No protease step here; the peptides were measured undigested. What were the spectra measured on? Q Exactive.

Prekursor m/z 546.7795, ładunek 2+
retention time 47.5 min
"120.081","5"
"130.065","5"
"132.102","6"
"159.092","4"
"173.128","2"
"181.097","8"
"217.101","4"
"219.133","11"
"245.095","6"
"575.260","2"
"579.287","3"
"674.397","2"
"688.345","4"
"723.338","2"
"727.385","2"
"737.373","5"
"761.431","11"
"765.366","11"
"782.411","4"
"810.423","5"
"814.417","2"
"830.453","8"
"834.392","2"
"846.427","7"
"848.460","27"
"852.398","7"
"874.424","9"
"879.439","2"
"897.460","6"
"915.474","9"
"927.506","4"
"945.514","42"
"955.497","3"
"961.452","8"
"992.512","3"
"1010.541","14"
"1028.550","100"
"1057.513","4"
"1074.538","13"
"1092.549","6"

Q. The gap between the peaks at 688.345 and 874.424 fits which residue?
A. Gap of 186.079 observed, consistent with residue mass 186.079 for tryptophan (W).

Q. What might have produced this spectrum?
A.
1. M[+15.9949]PSSRLWSL	0.99

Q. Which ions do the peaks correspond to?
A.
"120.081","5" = none
"130.065","5" = none
"132.102","6" = y1
"159.092","4" = immonium W
"173.128","2" = none
"181.097","8" = b2-CH4SO
"217.101","4" = a2
"219.133","11" = y2
"245.095","6" = b2
"575.260","2" = b5
"579.287","3" = none
"674.397","2" = y5
"688.345","4" = b6
"723.338","2" = none
"727.385","2" = internal PSSRLW
"737.373","5" = none
"761.431","11" = y6
"765.366","11" = none
"782.411","4" = none
"810.423","5" = b7-CH4SO
"814.417","2" = none
"830.453","8" = y7-H2O
"834.392","2" = none
"846.427","7" = a7
"848.460","27" = y7
"852.398","7" = none
"874.424","9" = b7
"879.439","2" = none
"897.460","6" = b8-CH4SO
"915.474","9" = none
"927.506","4" = y8-H2O
"945.514","42" = y8
"955.497","3" = none
"961.452","8" = b8
"992.512","3" = none
"1010.541","14" = none
"1028.550","100" = none
"1057.513","4" = none
"1074.538","13" = none
"1092.549","6" = parent